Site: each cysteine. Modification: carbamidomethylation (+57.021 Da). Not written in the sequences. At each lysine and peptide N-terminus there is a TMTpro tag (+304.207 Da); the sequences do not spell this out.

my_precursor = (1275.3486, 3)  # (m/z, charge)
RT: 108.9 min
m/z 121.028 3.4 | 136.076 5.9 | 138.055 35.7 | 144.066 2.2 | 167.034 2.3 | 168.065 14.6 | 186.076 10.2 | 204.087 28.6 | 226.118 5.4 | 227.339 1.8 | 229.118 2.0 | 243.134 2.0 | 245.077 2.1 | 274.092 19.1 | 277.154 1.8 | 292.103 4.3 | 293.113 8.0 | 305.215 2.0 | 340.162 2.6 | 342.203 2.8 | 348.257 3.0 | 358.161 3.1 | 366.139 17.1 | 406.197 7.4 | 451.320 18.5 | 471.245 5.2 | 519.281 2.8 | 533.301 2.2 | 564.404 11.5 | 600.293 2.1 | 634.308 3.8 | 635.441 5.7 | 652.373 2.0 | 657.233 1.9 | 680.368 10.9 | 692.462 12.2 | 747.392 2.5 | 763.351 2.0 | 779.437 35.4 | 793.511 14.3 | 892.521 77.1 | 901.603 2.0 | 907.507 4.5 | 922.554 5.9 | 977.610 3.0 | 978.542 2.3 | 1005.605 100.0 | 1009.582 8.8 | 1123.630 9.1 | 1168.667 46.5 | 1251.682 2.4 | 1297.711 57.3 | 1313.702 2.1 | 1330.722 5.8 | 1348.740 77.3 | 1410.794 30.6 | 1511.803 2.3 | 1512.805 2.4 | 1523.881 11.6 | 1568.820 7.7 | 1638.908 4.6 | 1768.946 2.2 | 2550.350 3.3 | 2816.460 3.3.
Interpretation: NNFVLIYELLDEILDFGYPQNSETGALK
Confidence: 99%
Formula: C164[13C]14H273N35[15N]4O53
Calculated monoisotopic mass: 3823.0217 Da
Mass error: +0.6 ppm
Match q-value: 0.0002
Source protein: AP-2 complex subunit mu (Ap2m1, P84092)
Neutral mass: 3823.024 Da
Assignments: imm(Y) 136.076 | int PQ 226.118 | int LD 229.118 | int EL 243.134 | int DE 245.077 | int IY 277.154 | int YE 293.113 | intact tag 305.215 | int PQN 340.162 | int LLD 342.203 | int LDE 358.161 | int IYE 406.197 | y1 451.320 | int ELLD 471.245 | int LIYE 519.281 | b2 533.301 | y2 564.404 | y3 635.441 | a3 652.373 | b3 680.368 | y4 692.462 | y11-H2O(2+) 747.392 | b4 779.437 | y5 793.511 | b5 892.521 | y6 922.554 | a6 977.610 | b6 1005.605 | y7 1009.582 | y8 1123.630 | b7 1168.667 | y9 1251.682 | b8 1297.711 | y10-H2O 1330.722 | y10 1348.740 | b9 1410.794 | y11 1511.803 | y11 isotope 1512.805 | b10 1523.881 | y12 1568.820 | b11 1638.908

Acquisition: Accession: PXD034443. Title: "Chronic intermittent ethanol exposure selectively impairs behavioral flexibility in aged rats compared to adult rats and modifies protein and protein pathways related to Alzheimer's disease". Material from Rattus norvegicus was analysed. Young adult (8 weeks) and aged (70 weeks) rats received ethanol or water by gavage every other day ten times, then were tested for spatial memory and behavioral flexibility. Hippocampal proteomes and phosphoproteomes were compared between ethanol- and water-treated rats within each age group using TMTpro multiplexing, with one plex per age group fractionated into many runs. Proteins were cut into peptides with trypsin. Instrument used: Q Exactive HF.